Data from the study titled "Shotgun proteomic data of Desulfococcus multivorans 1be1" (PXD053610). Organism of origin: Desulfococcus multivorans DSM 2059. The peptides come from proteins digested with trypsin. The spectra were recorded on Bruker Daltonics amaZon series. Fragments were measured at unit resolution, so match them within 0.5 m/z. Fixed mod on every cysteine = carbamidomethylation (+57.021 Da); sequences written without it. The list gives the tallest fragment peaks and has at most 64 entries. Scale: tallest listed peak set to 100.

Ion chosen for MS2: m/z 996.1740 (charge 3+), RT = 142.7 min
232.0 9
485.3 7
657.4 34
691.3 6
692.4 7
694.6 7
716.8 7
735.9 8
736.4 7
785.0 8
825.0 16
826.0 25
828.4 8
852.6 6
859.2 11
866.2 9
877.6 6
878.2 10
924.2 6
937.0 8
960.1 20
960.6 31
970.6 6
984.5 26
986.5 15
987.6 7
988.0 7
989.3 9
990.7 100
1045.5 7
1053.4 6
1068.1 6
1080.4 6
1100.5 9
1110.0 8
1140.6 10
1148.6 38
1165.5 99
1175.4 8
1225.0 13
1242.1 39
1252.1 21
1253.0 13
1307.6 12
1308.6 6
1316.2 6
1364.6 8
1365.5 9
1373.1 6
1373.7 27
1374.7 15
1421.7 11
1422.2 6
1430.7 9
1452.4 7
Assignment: IKNEGDLQGYDALVFGSSTYHGEMLNK (prob. 0.90)
Modified residues: none
Chemical formula: C131H200N34O44S
Calculated monoisotopic mass: 2985.4178 Da
Precursor error: +27.5 ppm
Explained intensity: 29%
Cleavages seen: 8 of 26
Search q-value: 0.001
From protein: Flavodoxin domain containing protein (dsmv_0116, S7TTM4)
Observed mass: 2985.500 Da
Order not shown by the fragments: I1-K2, G5-D6, L7-D11, A12-V14, F15-Y20, G22-K27
Fragment ions: 1165.5 [y21^2], 1148.6 [b21^2], 657.4 [b6], 1252.1 [y23^2], 735.9 [y13^2], 828.4 [y7], 485.3 [b4], 691.3 [y6], 877.6 [y16^2], 1373.1 [y25^2], 1316.2 [y24^2]